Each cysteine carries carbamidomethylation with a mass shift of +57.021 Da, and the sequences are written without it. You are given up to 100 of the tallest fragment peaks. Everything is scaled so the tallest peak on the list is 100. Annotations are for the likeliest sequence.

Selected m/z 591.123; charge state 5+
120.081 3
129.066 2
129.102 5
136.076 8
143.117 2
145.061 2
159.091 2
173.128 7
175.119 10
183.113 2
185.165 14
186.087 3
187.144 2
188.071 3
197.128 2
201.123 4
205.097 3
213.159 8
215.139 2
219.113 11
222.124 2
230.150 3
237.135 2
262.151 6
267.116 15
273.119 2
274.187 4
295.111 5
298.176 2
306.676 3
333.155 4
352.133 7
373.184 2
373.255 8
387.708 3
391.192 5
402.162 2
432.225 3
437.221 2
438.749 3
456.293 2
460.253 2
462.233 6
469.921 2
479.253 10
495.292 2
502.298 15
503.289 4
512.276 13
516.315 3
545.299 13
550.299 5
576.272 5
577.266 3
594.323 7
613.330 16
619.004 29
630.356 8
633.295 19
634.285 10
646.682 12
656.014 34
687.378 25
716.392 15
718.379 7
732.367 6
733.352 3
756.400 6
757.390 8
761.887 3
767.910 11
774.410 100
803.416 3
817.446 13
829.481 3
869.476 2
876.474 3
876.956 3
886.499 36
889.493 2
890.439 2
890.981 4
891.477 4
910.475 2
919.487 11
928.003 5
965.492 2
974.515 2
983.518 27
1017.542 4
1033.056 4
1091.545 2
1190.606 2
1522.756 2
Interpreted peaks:
m/z 175.12: y1 +R
m/z 274.19: y2 +V
m/z 373.26: y3 +V
m/z 502.30: y4 +E
m/z 630.36: y5 +Q
m/z 687.38: y6 +G
m/z 774.41: y7 +S
m/z 387.71: y7²⁺
m/z 215.14: b2 +IT
m/z 438.75: b8²⁺
m/z 495.29: b9²⁺ +L
m/z 718.38: b13²⁺
m/z 479.25: b13³⁺
m/z 767.91: b14²⁺ +V
m/z 512.28: b14³⁺
m/z 817.45: b15²⁺ +V
m/z 545.30: b15³⁺
m/z 890.98: b16²⁺ +F
m/z 594.32: b16³⁺
m/z 919.49: b17²⁺ +G
m/z 613.33: b17³⁺
m/z 983.52: b18²⁺ +Q
m/z 656.01: b18³⁺
m/z 1033.06: b19²⁺ +V
m/z 306.68: y5-H2O²⁺
m/z 756.40: y7-H2O
m/z 757.39: y7-NH3
m/z 869.48: y8-H2O
m/z 197.13: b2-H2O
m/z 298.18: b3-H2O
m/z 910.48: b17-H2O²⁺
m/z 974.52: b18-H2O²⁺
m/z 187.14: a2
m/z 145.06: internal SG
m/z 173.13: internal IS-CO
m/z 183.11: internal IS-H2O
m/z 185.17: internal VI-CO
m/z 186.09: internal GQ
m/z 201.12: internal IS
m/z 205.10: internal FG
m/z 213.16: internal VI
m/z 230.15: internal TK
m/z 237.14: internal HV
m/z 273.12: internal SGQ
m/z 333.16: internal FGQ
m/z 402.16: internal SGQE
m/z 432.23: internal VFGQ
m/z 120.08: F immonium
m/z 891.48: b16²⁺ 13C
Candidate: ITTKPTPHLDGHHVVFGQVISGQEVVR
Certainty: 0.99
Calculated monoisotopic mass: 2950.5777 Da
Species: Mus musculus
Precursor neutral mass: 2950.579 Da

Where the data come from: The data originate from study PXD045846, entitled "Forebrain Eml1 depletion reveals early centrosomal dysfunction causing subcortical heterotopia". The material is from Mus musculus. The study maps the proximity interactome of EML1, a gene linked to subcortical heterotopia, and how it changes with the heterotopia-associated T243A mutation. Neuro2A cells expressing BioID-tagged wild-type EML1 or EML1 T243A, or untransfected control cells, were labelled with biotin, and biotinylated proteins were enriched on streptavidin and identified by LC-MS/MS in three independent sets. Recorded for this sample: strain: Neuro2A; material: cells; genotype: BioID-EML1 wild type; treatment: biotin; dose: 0.05 mM; extract: streptavidin pull-down of biotinylated proteins. Digestion enzyme: trypsin. MS/MS on Q Exactive, fragmentation by HCD.